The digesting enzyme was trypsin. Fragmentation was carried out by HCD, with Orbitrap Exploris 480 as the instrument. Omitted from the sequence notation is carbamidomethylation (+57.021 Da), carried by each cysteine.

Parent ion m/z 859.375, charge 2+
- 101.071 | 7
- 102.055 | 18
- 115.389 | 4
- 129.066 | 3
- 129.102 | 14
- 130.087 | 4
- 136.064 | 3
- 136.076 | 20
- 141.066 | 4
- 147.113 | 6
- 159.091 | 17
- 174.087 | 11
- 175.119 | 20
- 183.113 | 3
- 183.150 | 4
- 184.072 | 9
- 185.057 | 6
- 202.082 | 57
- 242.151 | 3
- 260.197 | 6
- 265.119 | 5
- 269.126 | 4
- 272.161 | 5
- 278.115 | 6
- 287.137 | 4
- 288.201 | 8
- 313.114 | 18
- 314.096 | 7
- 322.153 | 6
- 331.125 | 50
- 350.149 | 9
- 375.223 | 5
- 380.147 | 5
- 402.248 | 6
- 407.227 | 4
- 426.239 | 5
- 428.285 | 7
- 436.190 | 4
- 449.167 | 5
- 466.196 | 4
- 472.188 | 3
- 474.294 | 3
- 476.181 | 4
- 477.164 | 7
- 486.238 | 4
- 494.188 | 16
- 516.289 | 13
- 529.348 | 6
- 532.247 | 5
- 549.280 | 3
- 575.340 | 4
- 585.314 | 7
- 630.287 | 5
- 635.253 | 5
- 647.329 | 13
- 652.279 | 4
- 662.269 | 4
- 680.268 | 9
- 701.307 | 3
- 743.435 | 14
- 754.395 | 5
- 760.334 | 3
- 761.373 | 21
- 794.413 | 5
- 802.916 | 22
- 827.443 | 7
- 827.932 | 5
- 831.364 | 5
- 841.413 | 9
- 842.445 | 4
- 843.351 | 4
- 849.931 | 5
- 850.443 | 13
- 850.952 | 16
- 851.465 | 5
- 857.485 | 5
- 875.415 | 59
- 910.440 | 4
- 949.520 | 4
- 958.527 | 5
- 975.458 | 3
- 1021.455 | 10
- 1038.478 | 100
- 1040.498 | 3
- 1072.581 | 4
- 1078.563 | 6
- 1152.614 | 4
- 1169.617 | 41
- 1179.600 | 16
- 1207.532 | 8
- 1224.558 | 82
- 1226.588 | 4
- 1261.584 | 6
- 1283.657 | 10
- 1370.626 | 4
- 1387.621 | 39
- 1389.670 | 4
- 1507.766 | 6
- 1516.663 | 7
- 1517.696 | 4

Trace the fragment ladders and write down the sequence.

The precursor is at m/z 859.375, its charge is 2+, and its neutral mass is 1716.735 Da.

Reading from the C-terminal end, the y series starts at water plus a proton (19.018):
y1 175.119: +156.101 = R
y2 288.201: +113.082 = L/I
y3 402.248: +114.047 = N
y4 516.289: +114.041 = N
y5 647.329: +131.040 = M
y6 761.373: +114.044 = N
y7 875.415: +114.042 = N
y8 1038.478: +163.063 = Y
y9 1224.558: +186.080 = W
y10 1387.621: +163.063 = Y
y11 1516.663: +129.042 = E
Remainder from the last y ion to MH+: 201.08 = a gap (could be N + S, in either order)

The b series is read from the N-terminus and starts from a proton (1.007):
b2 202.082: +201.075 = a gap (could be N + S, in either order)
b3 331.125: +129.043 = E
b4 494.188: +163.063 = Y
b5 680.268: +186.080 = W

What the steps support is <201.075>EYWYNNMNNLR; they leave the rest open. Each L may be isoleucine.

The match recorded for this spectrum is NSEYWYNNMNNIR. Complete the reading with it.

Gap 201.075 -> NS (201.075)
Peptide mass: 1716.731 Da (calculated).

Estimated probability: 0.99
Marked peaks: y8 at 1038.478, y9 at 1224.558, y7 at 875.415, b2 at 202.082, b3 at 331.125, y10 at 1387.621, y6 at 761.373, Imm-Y at 136.076, y1 at 175.119, Imm-E at 102.055, b3-H2O at 313.114, Imm-W at 159.091, b4 at 494.188, y4 at 516.289, y5 at 647.329, a2 at 174.087, y8-NH3 at 1021.455, internal-YW at 350.149, b5 at 680.268, b2-H2O at 184.072, y2 at 288.201, y9-NH3 at 1207.532, b4-NH3 at 477.164, y11 at 1516.663, b3-NH3 at 314.096, internal-YW-CO at 322.153, y3 at 402.248, b2-NH3 at 185.057, internal-YN at 278.115, internal-SEY at 380.147, b4-H2O at 476.181, a4 at 466.196
Likely also present: IGTYNPNTNPATVDLK, charge 2, m/z 859.44; its peaks: y1 at 147.113, y2 at 260.197, b3 at 272.161, y3 at 375.223, y4 at 474.294, y5 at 575.340, y7 at 743.435, b9 at 975.458, y11 at 1169.617, y12 at 1283.657